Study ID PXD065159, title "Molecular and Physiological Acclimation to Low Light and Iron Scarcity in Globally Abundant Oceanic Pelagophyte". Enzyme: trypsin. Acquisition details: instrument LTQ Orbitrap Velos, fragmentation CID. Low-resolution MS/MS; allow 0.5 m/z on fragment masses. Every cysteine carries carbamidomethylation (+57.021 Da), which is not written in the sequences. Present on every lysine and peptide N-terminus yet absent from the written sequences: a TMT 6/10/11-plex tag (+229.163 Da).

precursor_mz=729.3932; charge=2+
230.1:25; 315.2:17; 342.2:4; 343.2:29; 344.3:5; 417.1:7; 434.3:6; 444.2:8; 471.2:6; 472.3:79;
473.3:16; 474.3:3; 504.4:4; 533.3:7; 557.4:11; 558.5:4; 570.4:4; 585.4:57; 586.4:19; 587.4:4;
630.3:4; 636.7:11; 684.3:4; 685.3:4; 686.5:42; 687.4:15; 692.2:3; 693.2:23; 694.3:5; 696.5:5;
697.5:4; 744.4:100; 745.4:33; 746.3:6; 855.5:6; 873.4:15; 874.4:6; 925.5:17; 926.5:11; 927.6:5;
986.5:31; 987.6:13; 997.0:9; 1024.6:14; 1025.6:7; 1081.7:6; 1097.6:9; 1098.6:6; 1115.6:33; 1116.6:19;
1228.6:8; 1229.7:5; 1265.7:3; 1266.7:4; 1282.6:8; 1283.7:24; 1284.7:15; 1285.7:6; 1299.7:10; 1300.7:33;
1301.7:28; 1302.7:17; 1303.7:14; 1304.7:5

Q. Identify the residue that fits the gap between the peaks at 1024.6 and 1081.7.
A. The distance between the peaks is 57.1, which fits the residue mass of glycine (G), 57.0.

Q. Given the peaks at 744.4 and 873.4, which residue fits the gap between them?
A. A difference of 129.0 is observed; it matches glutamate (E), residue mass 129.0.

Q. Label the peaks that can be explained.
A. 744.4 y7 | 472.3 b2 | 585.4 b3 | 686.5 a4 | 1115.6 y10 | 745.4 y7 iso1 | 986.5 y9 | 343.2 b1 | 1283.7 b10 | 1116.6 y10 iso1 | 586.4 b3 iso1 | 315.2 a1 | 925.5 b6 | 473.3 b2 iso1 | 873.4 y8 | 1284.7 b10 iso1 | 1024.6 b7 | 987.6 y9 iso1 | 557.4 a3 | 926.5 b6 iso1 | 1097.6 y10-H2O | 444.2 a2 | 533.3 y5 | 417.1 y4-NH3 | 1025.6 b7 iso1 | 1081.7 b8 | 434.3 y4 | 855.5 y8-H2O | 874.4 y8 iso1 | 696.5 b4-H2O | 630.3 y6-NH3 | 1266.7 b10-NH3 | 1265.7 b10-H2O

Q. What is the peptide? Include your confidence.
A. IELEPNVGSDR, 99%

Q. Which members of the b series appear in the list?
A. b1, b2, b3, b6, b7, b8 and b10.

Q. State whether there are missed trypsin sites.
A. No.

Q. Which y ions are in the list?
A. y4, y5, y7, y8, y9 and y10.

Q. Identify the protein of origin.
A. RanBD1 domain-containing protein (PECAL_6P13880, A0A8J2T1Z3), residues 185 to 195.